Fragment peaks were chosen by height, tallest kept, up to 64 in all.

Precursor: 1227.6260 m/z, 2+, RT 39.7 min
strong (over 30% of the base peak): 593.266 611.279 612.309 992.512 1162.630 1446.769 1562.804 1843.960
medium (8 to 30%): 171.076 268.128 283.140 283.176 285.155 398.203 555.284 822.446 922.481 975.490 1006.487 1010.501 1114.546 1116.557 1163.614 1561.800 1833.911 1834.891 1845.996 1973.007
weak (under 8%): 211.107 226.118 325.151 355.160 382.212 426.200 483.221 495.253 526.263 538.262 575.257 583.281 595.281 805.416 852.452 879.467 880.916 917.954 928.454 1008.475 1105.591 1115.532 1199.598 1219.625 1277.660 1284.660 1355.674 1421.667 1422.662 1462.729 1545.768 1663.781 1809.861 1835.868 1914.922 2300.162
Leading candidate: GPP(ox)GSAGAPGKDGLNGLP(ox)GPIGP(ox)P(ox)GPR, 0.35; GPP(ox)GSAGAPGKDGLNGLP(ox)GPIGPP(ox)GP(ox)R, 0.35
The peaks do not settle the modification site.
Neutral mass: 2453.237 Da
Identified fragments for the first candidate:
| m/z | ion |
|---|---|
| 555.28 | y5 |
| 612.31 | y6 |
| 822.45 | y8 |
| 879.47 | y9 |
| 992.51 | y10 |
| 1105.59 | y11 |
| 1162.63 | y12 |
| 1446.77 | y15 |
| 1561.80 | y16 |
| 1843.96 | y19 |
| 922.48 | y19^2+ |
| 2300.16 | y25 |
| 268.13 | b3 |
| 325.15 | b4 |
| 483.22 | b6 |
| 611.28 | b8 |
| 1008.48 | b12 |
| 1462.73 | b17 |
| 538.26 | y5-NH3 |
| 595.28 | y6-NH3 |
| 805.42 | y8-NH3 |
| 975.49 | y10-NH3 |
| 593.27 | b8-H2O |
| 583.28 | a8 |
| 171.08 | int. P(ox)G |
| 211.11 | int. PP(ox) |
| 226.12 | int. GAP |
| 283.14 | int. GAPG |
| 283.18 | int. PGK |
| 285.16 | int. GLN |
| 355.16 | int. PP(ox)GS |
| 398.20 | int. PGKD |
| 426.20 | int. PP(ox)GSA |
| 1562.80 | y16 isotope |

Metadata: This one is from Homo sapiens. Sample details: material: skin, forearm (sun-exposed); extract: insoluble ECM fraction (CNBr digest). The protein sample was treated with trypsin for digestion. Instrument used: LTQ Orbitrap Velos. Fragmentation used: HCD.